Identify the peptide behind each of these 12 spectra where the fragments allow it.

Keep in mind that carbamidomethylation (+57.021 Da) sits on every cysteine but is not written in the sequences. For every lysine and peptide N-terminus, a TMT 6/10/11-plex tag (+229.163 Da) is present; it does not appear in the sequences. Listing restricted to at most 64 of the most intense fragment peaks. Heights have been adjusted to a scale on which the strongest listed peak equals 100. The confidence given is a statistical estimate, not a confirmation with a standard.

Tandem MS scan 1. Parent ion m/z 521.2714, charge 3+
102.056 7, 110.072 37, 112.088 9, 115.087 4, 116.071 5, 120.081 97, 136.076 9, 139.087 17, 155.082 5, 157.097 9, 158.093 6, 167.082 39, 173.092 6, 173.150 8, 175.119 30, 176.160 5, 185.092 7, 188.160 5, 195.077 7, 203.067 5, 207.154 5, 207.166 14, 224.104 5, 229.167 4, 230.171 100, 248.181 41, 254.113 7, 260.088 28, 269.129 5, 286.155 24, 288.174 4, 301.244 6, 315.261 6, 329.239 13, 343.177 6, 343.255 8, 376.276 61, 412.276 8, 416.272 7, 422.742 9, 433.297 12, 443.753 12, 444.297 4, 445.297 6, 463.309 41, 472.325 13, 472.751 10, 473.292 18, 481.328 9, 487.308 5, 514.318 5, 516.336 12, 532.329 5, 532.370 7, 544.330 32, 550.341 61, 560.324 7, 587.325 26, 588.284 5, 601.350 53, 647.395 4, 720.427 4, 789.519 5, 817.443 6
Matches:
1. VSGAGFS[Phospho]PSSK - 99%
Modifications: phosphorylation on S7
Elemental formula: C60[13C]8H111N14[15N]2O23P
Error: -2.0 ppm
Explained intensity: 50%
Observed mass: 1560.792 Da
Residues whose order the peaks leave open: F6-S7
Ions assigned:
m/z 230.171: tag ion
m/z 120.081: immonium F
m/z 376.276: y(1)
m/z 550.341: y(3)
m/z 601.350: b(5)
m/z 463.309: y(2)
m/z 544.330: b(4)
m/z 473.292: b(3)
m/z 329.239: b(1)
m/z 516.336: a(4)
m/z 416.272: b(2)
m/z 817.443: b(7)-H3PO4
m/z 301.244: a(1)
m/z 445.297: a(3)
m/z 532.329: y(3)-H2O
m/z 647.395: y(4)

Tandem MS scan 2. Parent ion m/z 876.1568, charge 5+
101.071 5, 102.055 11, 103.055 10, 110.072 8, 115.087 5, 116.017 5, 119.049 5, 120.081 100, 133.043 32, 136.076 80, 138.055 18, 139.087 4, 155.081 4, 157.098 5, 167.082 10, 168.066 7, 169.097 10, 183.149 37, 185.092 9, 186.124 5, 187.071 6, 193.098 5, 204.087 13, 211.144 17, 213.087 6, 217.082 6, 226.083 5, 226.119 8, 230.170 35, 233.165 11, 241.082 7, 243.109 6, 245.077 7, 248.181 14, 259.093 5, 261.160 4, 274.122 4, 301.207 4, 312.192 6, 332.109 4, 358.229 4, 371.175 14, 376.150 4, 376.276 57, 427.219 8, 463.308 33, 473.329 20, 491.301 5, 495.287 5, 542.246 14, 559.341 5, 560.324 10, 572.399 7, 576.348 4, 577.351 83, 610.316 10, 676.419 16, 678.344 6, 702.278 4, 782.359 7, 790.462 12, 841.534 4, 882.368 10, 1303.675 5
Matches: no reliable match
Observed mass: 4375.748 Da

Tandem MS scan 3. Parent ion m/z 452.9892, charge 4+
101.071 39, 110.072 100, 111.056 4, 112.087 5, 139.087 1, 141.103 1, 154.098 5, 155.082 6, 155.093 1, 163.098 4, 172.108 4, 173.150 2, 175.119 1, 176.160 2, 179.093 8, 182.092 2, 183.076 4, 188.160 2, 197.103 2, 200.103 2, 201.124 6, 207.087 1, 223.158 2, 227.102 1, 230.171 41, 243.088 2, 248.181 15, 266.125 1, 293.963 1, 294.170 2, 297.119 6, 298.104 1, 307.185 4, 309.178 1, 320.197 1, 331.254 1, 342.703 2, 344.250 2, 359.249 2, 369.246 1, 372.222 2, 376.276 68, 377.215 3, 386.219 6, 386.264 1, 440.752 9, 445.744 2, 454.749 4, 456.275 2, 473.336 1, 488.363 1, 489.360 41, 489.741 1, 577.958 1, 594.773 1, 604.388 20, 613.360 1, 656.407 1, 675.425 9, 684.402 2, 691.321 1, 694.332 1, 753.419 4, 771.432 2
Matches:
1. RSAS[Phospho]ASHQADIK - 75%
2. RS[Phospho]ASASHQADIK - 20%
Localization is not certain.
Observed mass: 1807.928 Da
Ions assigned (top candidate):
m/z 110.072: immonium H
m/z 376.276: y(1)
m/z 489.360: y(2)
m/z 230.171: tag ion
m/z 101.071: immonium Q
m/z 604.388: y(3)
m/z 675.425: y(4)
m/z 386.219: b(6)-H3PO4 2+
m/z 112.087: immonium R-NH3
m/z 172.108: int QA-CO
m/z 454.749: b(7)-H3PO4 2+
m/z 307.185: b(4)-H3PO4 2+
m/z 771.432: b(6)-H3PO4
m/z 342.703: b(5)-H3PO4 2+
m/z 200.103: int QA
m/z 456.275: b(2)-NH3
m/z 359.249: y(1)-NH3
m/z 684.402: b(5)-H3PO4
m/z 266.125: int HQ
m/z 613.360: b(4)-H3PO4
m/z 594.773: b(9)-NH3 2+

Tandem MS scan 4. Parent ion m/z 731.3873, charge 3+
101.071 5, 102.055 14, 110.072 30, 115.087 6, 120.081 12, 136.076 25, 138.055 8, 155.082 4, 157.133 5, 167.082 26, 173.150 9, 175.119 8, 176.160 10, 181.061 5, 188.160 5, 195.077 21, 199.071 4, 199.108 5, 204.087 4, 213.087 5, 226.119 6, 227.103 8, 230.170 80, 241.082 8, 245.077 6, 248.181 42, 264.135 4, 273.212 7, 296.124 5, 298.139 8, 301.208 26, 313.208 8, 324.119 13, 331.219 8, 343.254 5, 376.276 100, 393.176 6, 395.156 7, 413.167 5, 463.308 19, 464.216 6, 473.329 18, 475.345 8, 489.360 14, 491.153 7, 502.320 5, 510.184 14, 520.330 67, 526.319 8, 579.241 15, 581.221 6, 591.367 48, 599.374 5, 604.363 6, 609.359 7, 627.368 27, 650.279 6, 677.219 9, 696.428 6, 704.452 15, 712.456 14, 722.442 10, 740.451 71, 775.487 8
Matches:
1. APQTLPS[Phospho]PEADALAGSK via the M+1 peak - 99%
Modifications: phosphorylation on S7
Elemental formula: C87[13C]8H158N21[15N]2O33P
Explained intensity: 60%
Observed mass: 2191.140 Da (M+1 peak)
Residues whose order the peaks leave open: P2-Q3, P6-D11
Ions assigned:
m/z 376.276: y(1)
m/z 230.170: tag ion
m/z 740.451: b(5)
m/z 520.330: y(3)
m/z 591.367: y(4)
m/z 627.368: b(4)
m/z 301.208: b(1)
m/z 463.308: y(2)
m/z 704.452: y(5)
m/z 102.055: immonium E
m/z 712.456: a(5)
m/z 722.442: b(5)-H2O
m/z 677.219: int PS[Phospho]PEAD
m/z 227.103: int PE
m/z 298.139: int PEA
m/z 775.487: y(6)
m/z 526.319: b(3)
m/z 491.153: int PS[Phospho]PE
m/z 609.359: b(4)-H2O
m/z 273.212: a(1)
m/z 226.119: int PQ
m/z 413.167: int PEAD
m/z 101.071: immonium Q
m/z 502.320: y(3)-H2O
m/z 599.374: a(4)
m/z 199.108: int PE-CO

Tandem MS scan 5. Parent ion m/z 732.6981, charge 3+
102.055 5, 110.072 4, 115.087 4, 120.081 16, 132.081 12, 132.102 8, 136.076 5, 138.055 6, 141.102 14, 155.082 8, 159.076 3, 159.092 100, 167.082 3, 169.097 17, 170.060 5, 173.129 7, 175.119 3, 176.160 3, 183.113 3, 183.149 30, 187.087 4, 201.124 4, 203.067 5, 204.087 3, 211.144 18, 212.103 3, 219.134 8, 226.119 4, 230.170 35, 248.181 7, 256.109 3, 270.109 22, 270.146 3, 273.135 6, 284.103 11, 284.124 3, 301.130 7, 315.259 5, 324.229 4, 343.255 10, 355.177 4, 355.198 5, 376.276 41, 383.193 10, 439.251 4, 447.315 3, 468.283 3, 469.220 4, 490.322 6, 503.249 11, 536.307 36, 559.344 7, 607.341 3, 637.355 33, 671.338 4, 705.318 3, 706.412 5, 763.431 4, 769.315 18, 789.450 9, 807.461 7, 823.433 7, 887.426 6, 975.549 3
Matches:
1. LFS[Phospho]FTPAWNWTCK - 85%
2. LFSFT[Phospho]PAWNWTCK - 15%
Localization is not certain.
Modifications: phosphorylation on S3
Elemental formula: C96[13C]8H149N20[15N]2O26PS
Error: +2.0 ppm
Explained intensity: 57%
Observed mass: 2195.072 Da
Residues whose order the peaks leave open: S3-N9
Ions assigned (top candidate):
m/z 159.092: immonium W
m/z 376.276: y(1)
m/z 536.307: y(2)
m/z 230.170: tag ion
m/z 637.355: y(3)
m/z 169.097: int PA
m/z 120.081: immonium F
m/z 141.102: int PA-CO
m/z 343.255: b(1)
m/z 823.433: y(4)
m/z 807.461: b(5)-H3PO4
m/z 559.344: b(3)-H3PO4
m/z 301.130: int WN
m/z 887.426: b(5)-H2O
m/z 490.322: b(2)
m/z 273.135: int WN-CO
m/z 706.412: b(4)-H3PO4
m/z 315.259: a(1)
m/z 469.220: int PAWN
m/z 355.177: int PAW
m/z 975.549: b(7)-H3PO4
m/z 270.146: int TPA

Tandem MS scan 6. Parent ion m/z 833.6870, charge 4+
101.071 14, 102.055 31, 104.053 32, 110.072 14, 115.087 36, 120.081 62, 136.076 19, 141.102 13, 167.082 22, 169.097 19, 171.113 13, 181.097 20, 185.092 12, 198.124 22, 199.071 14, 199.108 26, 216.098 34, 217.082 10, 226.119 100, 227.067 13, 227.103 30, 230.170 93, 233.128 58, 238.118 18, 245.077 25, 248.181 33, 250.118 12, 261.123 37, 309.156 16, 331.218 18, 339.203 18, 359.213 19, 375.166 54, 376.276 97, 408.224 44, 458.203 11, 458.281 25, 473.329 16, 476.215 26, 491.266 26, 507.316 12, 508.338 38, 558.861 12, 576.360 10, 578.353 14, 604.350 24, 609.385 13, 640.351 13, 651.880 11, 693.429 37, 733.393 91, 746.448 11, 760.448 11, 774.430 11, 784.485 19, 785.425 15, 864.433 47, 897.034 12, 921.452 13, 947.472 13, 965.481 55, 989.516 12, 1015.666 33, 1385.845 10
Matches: none found
Observed mass: 3330.719 Da

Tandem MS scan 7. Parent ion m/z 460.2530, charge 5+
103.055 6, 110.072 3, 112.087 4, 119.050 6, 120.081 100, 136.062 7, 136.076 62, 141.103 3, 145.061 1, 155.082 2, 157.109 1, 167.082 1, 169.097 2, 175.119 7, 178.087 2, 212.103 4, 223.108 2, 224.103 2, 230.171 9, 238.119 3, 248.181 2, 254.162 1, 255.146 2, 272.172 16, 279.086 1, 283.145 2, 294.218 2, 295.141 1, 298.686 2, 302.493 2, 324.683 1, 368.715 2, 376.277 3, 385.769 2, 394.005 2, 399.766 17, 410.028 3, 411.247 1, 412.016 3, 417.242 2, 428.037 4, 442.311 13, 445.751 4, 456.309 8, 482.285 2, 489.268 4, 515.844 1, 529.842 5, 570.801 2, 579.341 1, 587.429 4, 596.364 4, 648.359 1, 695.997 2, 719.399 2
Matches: no peptide assigned
Observed mass: 2296.229 Da

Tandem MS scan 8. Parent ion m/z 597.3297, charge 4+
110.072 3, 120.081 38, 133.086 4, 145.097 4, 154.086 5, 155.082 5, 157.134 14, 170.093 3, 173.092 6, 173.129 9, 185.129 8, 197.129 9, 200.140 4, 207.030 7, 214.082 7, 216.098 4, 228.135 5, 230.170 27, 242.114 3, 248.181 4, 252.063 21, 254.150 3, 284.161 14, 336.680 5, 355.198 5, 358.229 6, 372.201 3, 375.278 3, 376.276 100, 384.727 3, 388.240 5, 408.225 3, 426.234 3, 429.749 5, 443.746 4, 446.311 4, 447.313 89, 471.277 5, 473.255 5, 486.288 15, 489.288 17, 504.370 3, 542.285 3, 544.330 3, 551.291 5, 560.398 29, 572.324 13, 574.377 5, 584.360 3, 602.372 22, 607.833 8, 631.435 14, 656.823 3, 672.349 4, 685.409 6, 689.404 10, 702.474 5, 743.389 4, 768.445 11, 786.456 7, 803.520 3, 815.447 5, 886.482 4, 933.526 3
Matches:
1. SATLSGS[Phospho]ATNLASLTAALAK - 80%
2. SATLS[Phospho]GSATNLASLTAALAK - 15%
Localization is not certain.
Observed mass: 2385.290 Da
Ions assigned (top candidate):
m/z 376.276: y(1)
m/z 447.313: y(2)
m/z 560.398: y(3)
m/z 230.170: tag ion
m/z 602.372: b(4)
m/z 489.288: b(3)
m/z 631.435: y(4)
m/z 157.134: int LA-CO
m/z 689.404: b(5)
m/z 185.129: int LA
m/z 173.092: int AT
m/z 471.277: b(3)-H2O
m/z 702.474: y(5)
m/z 388.240: b(2)
m/z 815.447: b(7)-H3PO4
m/z 155.082: int AT-H2O
m/z 228.135: int NL
m/z 574.377: a(4)
m/z 200.140: int NL-CO
m/z 216.098: int TN
m/z 886.482: b(8)-H3PO4
m/z 145.097: int AT-CO
m/z 584.360: b(4)-H2O
m/z 803.520: y(6)

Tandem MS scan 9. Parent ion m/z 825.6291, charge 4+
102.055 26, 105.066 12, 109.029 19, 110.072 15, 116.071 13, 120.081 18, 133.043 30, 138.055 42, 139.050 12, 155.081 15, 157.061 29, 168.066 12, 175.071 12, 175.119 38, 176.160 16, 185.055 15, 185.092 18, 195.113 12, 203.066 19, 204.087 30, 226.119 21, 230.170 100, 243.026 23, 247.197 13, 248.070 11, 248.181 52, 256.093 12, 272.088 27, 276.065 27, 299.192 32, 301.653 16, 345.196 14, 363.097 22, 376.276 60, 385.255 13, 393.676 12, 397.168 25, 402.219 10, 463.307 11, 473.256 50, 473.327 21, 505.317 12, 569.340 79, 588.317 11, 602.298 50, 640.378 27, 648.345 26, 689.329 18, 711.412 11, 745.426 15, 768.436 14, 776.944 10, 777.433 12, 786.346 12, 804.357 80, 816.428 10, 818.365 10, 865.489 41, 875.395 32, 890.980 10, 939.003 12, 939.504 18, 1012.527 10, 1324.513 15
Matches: no peptide assigned
Observed mass: 3298.487 Da

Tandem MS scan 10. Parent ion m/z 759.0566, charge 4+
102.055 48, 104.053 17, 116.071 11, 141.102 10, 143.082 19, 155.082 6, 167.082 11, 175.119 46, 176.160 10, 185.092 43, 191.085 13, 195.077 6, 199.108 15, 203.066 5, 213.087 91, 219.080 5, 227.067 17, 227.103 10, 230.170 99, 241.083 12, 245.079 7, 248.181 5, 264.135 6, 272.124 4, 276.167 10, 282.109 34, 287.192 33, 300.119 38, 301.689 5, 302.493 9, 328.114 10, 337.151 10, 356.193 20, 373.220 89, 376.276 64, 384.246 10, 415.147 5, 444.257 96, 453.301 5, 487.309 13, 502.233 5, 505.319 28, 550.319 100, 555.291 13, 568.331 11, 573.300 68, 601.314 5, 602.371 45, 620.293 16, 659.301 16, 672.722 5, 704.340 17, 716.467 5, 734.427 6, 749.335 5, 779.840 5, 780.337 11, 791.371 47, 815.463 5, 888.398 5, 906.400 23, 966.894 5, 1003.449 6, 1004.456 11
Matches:
1. TCEERPAEDGS[Phospho]DEEDPDSMEAPTR via the M+1 peak - 98%
Modifications: phosphorylation on S11
Elemental formula: C113[13C]4H184N32[15N]O55PS2
Explained intensity: 53%
Observed mass: 3032.197 Da (M+1 peak)
Residues whose order the peaks leave open: T1-E3, R5-D9, G10-D15
Ions assigned:
m/z 230.170: tag ion
m/z 444.257: y(4)
m/z 373.220: y(3)
m/z 573.300: y(5)
m/z 102.055: immonium E
m/z 791.371: y(7)
m/z 175.119: y(1)
m/z 300.119: int PDS
m/z 282.109: int PDS-H2O
m/z 906.400: y(8)
m/z 356.193: y(3)-NH3
m/z 104.053: immonium M
m/z 704.340: y(6)
m/z 620.293: b(3)
m/z 659.301: b(9) 2+
m/z 555.291: y(5)-H2O
m/z 1004.456: y(9) isotope
m/z 780.337: b(12)-H3PO4 2+ isotope
m/z 328.114: int DPD
m/z 276.167: y(2)
m/z 1003.449: y(9)
m/z 749.335: b(4)
m/z 415.147: int DPDS
m/z 502.233: y(9) 2+
m/z 779.840: b(12)-H3PO4 2+

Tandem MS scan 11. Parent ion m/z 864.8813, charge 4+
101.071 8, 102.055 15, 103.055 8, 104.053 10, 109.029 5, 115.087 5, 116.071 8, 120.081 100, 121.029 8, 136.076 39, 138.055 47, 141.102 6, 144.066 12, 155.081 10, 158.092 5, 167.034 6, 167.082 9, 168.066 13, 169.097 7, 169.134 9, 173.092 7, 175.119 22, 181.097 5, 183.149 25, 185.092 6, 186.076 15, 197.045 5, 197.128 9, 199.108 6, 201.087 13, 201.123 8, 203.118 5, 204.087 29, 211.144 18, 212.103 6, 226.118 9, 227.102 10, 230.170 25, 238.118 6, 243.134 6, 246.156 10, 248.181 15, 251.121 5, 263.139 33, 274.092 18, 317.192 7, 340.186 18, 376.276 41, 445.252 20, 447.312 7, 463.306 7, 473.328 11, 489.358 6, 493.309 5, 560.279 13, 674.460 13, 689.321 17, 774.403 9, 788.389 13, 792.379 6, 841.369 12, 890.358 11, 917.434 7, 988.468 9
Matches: unassigned
Observed mass: 3455.496 Da

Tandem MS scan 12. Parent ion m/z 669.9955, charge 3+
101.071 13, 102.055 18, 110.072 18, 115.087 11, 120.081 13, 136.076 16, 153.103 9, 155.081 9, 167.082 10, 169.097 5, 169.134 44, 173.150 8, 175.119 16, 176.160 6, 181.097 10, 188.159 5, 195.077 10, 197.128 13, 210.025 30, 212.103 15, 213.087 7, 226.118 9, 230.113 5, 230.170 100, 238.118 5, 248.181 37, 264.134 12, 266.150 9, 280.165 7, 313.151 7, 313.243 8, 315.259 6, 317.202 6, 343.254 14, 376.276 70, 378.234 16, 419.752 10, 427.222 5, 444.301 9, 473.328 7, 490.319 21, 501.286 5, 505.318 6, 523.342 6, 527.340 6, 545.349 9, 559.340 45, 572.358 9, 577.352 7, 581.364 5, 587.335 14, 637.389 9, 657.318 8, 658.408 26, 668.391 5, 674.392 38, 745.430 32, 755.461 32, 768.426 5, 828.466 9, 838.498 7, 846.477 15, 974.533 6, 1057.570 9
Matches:
1. LTTEATQT[Phospho]PVS[Phospho]NK - 99%
Modifications: phosphorylation on T8 and phosphorylation on S11
Elemental formula: C74[13C]8H142N18[15N]2O33P2
Error: -4.3 ppm
Explained intensity: 53%
Observed mass: 2006.965 Da
Residues whose order the peaks leave open: P9-V10
Ions assigned:
m/z 230.170: tag ion
m/z 376.276: y(1)
m/z 559.340: y(3)-H3PO4
m/z 674.392: b(4)
m/z 745.430: b(5)
m/z 755.461: y(5)-H3PO4
m/z 658.408: y(4)-H3PO4
m/z 490.319: y(2)
m/z 102.055: immonium E
m/z 378.234: y(5)-H3PO4 2+
m/z 846.477: b(6)
m/z 343.254: b(1)
m/z 101.071: immonium Q
m/z 545.349: b(3)
m/z 828.466: b(6)-H2O
m/z 1057.570: b(8)-H3PO4
m/z 444.301: b(2)
m/z 657.318: y(3)
m/z 974.533: b(7)
m/z 315.259: a(1)
m/z 527.340: b(3)-H2O
m/z 427.222: y(5) 2+

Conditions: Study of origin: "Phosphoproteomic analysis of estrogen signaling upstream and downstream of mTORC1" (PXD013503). The material is from Homo sapiens. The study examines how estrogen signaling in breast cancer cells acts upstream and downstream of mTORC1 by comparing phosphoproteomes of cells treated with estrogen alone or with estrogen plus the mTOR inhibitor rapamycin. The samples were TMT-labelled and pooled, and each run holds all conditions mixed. Tandem mass spectra were obtained on Q Exactive.